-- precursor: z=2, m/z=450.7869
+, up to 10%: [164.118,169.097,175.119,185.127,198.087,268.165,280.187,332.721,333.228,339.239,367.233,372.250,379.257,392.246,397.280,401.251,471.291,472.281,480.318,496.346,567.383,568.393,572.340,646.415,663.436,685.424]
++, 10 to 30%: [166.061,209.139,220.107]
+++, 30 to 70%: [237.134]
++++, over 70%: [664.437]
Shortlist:
  VHPAVVIR(+10), 0.99
Formula: C35[13C]6H71N9[15N]4O9
Precursor error: +1.3 ppm
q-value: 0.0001
Protein match: Large ribosomal subunit protein uL14 (RPL23, P62829)
Location: 76-83
Organism: Homo sapiens
Stretches of unproven order: V6-I7
Interpreted peaks: [(169.10, "PA internal"), (185.13, "y1"), (209.14, "a2"), (237.13, "b2"), (268.17, "PAV internal"), (332.72, "y6²⁺"), (367.23, "PAVV internal"), (397.28, "y3"), (401.25, "y7²⁺"), (480.32, "PAVVI internal"), (496.35, "y4"), (567.38, "y5"), (664.44, "y6")]

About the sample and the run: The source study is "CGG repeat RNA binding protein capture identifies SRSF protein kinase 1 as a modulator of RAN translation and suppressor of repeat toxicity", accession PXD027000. Species sampled: Homo sapiens. The sample: strain: HEK293T; material: cells; extract: FLAG pull-down of PP7-tagged RNA. enzyme=trypsin. The measurements used Orbitrap Fusion as the mass spectrometer and HCD for fragmentation.